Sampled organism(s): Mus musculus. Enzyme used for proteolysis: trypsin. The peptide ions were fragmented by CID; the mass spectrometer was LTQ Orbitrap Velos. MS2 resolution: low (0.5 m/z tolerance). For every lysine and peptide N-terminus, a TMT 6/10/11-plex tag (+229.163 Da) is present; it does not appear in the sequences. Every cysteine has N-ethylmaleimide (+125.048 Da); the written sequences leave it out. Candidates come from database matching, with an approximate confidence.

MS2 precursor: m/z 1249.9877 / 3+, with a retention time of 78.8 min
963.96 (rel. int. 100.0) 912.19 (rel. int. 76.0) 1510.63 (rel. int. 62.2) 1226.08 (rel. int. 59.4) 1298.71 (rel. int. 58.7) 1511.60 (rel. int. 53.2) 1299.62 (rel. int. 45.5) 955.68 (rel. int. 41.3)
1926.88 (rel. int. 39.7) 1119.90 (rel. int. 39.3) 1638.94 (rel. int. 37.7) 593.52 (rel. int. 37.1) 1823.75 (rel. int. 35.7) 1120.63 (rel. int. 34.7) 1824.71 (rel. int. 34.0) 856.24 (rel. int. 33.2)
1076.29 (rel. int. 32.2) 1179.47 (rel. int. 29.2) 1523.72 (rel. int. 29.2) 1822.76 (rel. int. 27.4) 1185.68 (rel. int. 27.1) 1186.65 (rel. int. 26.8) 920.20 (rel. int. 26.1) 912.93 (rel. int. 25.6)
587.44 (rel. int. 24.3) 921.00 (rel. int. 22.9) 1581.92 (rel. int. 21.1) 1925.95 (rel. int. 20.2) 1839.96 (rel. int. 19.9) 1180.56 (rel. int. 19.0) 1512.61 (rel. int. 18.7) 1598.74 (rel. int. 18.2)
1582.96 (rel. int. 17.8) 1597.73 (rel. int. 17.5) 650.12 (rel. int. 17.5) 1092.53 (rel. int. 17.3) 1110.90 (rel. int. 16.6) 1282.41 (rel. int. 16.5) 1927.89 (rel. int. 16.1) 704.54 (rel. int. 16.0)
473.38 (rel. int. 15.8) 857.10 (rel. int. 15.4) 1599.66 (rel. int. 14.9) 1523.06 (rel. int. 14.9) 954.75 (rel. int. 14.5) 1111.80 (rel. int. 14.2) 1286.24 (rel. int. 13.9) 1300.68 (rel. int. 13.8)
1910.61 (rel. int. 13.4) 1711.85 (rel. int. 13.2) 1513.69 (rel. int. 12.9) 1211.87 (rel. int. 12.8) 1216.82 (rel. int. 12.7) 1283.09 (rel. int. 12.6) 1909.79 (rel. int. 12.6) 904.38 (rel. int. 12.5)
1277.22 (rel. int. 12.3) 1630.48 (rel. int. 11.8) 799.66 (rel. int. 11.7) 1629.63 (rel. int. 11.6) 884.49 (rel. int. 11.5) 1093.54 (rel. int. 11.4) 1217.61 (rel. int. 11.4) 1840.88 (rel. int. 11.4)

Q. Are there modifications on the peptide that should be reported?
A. No reportable modification.

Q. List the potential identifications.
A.
1) KPSLVSDLPWEGASPQSPSFSGSEDSGSPK (confident, 99%)

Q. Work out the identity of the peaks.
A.
963.96 b14(2+)
912.19 y16(2+)
1510.63 y13
1298.71 b8
1511.60 y13 M+1
1299.62 b8 M+1
955.68 y17(2+)
1119.90 b17(2+)
593.52 b7(2+)
1823.75 y16 M+1
856.24 b11(2+)
1076.29 b16(2+)
1179.47 y10
1523.72 y28-H2O(2+)
1822.76 y16
1185.68 b7
920.20 b13(2+)
587.44 b1
1581.92 b10
1925.95 b14
1180.56 y10 M+1
1598.74 y14 M+1
1582.96 b10 M+1
1597.73 y14
650.12 b8(2+)
1092.53 y9
1282.41 y23(2+)
473.38 y2
1523.06 b25(2+)
1910.61 y17 M+1
1211.87 b19(2+)
1909.79 y17
884.49 b4
1093.54 y9 M+1

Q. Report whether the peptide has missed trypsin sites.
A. No missed cleavages.